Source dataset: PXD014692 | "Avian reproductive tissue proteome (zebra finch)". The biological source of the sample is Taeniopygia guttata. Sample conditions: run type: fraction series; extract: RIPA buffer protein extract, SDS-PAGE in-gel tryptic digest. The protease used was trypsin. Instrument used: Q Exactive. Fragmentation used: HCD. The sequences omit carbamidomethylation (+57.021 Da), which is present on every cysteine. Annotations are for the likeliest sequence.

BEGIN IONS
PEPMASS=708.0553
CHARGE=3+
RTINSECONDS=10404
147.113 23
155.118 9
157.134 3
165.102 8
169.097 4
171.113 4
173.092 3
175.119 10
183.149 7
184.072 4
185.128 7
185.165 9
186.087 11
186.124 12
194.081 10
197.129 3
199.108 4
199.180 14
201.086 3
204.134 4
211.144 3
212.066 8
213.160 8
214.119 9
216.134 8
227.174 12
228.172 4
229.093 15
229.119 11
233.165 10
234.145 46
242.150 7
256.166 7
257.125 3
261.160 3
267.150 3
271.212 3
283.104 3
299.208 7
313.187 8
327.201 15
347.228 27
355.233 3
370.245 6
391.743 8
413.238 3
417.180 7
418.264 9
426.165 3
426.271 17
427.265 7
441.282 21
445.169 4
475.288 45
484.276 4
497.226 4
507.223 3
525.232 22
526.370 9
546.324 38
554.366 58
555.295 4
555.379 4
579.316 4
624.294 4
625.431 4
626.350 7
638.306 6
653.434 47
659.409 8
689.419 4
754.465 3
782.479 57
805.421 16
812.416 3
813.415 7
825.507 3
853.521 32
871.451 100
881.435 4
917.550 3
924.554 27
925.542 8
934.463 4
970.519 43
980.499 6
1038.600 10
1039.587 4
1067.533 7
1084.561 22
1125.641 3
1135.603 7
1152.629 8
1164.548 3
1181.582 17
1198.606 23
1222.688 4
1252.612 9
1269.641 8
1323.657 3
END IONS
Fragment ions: y1 at 147.113, y2 at 234.145, y3 at 347.228, y4 at 418.264, y5 at 475.288, y6 at 546.324, y7 at 659.409, y9 at 871.451, y10 at 970.519, y11 at 1084.561, y12 at 1198.606, y13 at 1269.641, b2 at 228.172, b3 at 299.208, b4 at 370.245, b5 at 441.282, b6 at 554.366, b7 at 653.434, b8 at 782.479, b8^2 at 391.743, b9 at 853.521, b9^2 at 427.265, b10 at 924.554, b11 at 1038.600, b12 at 1152.629, b13^2 at 626.350, y2-H2O at 216.134, y11-NH3 at 1067.533, y12-NH3 at 1181.582, y13-NH3 at 1252.612, y14-NH3 at 1323.657, b2-NH3 at 211.144, b12-NH3 at 1135.603, a3 at 271.212, a6 at 526.370, AL-CO internal at 157.134, VA internal at 171.113, EA-CO internal at 173.092, AL internal at 185.128, LV-CO internal at 185.165, AN internal at 186.087, NV-CO internal at 186.124, EA internal at 201.086, LV internal at 213.160, NV internal at 214.119, NN internal at 229.093, VE internal at 229.119, VAA internal at 242.150, AAL internal at 256.166, AAN internal at 257.125, VAAA internal at 313.187, AAAL internal at 327.201, AALV internal at 355.233, ALVE internal at 413.238, NVDD[-18.0106] internal at 426.165
Possible identities:
1. KVAAALVEAANNVDD[-18.0106]LAGALSK - 0.45
2. KVAAALVEAANNVD[-18.0106]DLAGALSK - 0.40
The doubt is over which residue is modified.
Measured neutral mass: 2121.144 Da